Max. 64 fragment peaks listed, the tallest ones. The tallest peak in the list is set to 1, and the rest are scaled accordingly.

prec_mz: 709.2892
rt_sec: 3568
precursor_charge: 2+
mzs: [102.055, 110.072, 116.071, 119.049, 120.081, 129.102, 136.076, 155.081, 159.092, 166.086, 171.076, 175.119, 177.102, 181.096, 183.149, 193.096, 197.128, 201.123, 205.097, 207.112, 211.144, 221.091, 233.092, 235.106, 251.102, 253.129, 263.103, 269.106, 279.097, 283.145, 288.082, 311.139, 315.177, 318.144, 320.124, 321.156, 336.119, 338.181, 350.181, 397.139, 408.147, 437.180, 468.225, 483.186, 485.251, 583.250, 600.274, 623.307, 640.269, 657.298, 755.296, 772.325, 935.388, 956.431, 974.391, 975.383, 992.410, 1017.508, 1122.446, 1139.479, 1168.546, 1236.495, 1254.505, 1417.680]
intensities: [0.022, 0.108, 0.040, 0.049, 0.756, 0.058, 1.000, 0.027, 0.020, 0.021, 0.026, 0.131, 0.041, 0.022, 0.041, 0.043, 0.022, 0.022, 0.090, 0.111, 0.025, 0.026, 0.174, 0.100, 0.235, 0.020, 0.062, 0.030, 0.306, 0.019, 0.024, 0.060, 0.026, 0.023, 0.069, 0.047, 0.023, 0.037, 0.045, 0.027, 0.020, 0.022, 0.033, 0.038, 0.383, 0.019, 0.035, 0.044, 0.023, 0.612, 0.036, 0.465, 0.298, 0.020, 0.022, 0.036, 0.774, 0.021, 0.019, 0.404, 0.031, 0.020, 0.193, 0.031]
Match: YDFGYDGDFYR - near certain
PTMs: none
Theoretical neutral mass: 1416.5622 Da
Error: +1.1 ppm
Backbone bonds with an ion: 10 of 10
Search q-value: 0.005
Protein match: Collagen alpha-2(I) chain (COL1A2, P08123)
Position in protein: 1108-1118
Taxon: Homo sapiens
Stretches of unproven order: none
Labelled peaks:
ion	m/z
y1	175.119
y2	338.181
y3	485.251
y4	600.274
y5	657.298
y6	772.325
y7	935.388
y8	992.410
y9	1139.479
y10	1254.505
b2	279.097
b4	483.186
y2-NH3	321.156
y3-NH3	468.225
y4-NH3	583.250
y5-NH3	640.269
y6-NH3	755.296
y8-H2O	974.391
y8-NH3	975.383
y9-NH3	1122.446
y10-H2O	1236.495
a2	251.102
internal FG-CO	177.102
internal GY-CO	193.096
internal FG	205.097
internal GY	221.091
internal DF-CO	235.106
internal DF	263.103
internal FY-CO	283.145
internal DGD	288.082
internal FY	311.139
internal DFG	320.124
internal GYD	336.119
Imm-F	120.081
Imm-Y	136.076

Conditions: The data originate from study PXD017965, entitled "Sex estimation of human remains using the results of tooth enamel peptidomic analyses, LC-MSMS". The sample was obtained from Homo sapiens. Enamel etched with 1.5 M HCl (three 4-min or one 10-min incubation), dried, desalted on SDB-XC StageTips; nanoLC on 50 cm C18 column, Q Exactive Plus, data-dependent HCD MS/MS. The peptides were analyzed without enzymatic digestion.